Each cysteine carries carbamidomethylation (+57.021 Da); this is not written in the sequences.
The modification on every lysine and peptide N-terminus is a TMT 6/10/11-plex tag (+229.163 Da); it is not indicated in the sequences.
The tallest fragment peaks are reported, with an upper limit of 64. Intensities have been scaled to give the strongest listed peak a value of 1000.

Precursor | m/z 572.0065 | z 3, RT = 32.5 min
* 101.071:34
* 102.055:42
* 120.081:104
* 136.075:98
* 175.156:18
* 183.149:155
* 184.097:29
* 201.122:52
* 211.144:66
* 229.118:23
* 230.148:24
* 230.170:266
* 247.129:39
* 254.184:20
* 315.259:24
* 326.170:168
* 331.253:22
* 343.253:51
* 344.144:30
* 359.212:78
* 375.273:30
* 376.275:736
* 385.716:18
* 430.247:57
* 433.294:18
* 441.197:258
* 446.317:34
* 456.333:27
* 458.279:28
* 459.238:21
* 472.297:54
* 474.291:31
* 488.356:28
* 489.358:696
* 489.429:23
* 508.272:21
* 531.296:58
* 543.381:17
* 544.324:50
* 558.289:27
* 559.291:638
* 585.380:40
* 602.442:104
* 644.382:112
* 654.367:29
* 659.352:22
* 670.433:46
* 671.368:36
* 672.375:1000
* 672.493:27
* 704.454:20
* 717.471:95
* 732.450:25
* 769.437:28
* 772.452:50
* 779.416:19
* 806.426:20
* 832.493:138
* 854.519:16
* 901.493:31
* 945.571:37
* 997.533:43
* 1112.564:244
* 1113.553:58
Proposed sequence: EAELPLDDLLK [99%]
Modified residues: only the fixed ones
Molecular formula: C72[13C]8H134N14[15N]2O24
Calculated mass: 1712.9966 Da
Error: +0.6 ppm
Backbone bonds with an ion: 10 of 10
Taxon: Gallus gallus
Neutral mass: 1712.998 Da
Annotation:
b4 672.375
y1 376.275
y2 489.358
b3 559.291
cleaved tag 230.170
internal PLDD 441.197
b8 1112.564
internal PLD 326.170
internal LP-CO 183.149
y5 832.493
a4 644.382
y3 602.442
y4 717.471
b1 359.212
internal LP 211.144
a3 531.296
b2 430.247
internal LD-CO 201.122
b7 997.533
E immonium 102.055
y6 945.571
internal LDD 344.144
b4-H2O 654.367
internal LD 229.118

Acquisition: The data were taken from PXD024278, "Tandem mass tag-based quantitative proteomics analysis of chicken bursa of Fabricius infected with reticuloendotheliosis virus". Species of origin: Gallus gallus. Sample details: strain: specific-pathogen-free chicken; material: bursa of Fabricius; fraction: 5. The peptides result from digestion with trypsin. Instrument = Q Exactive Plus; fragmentation = HCD.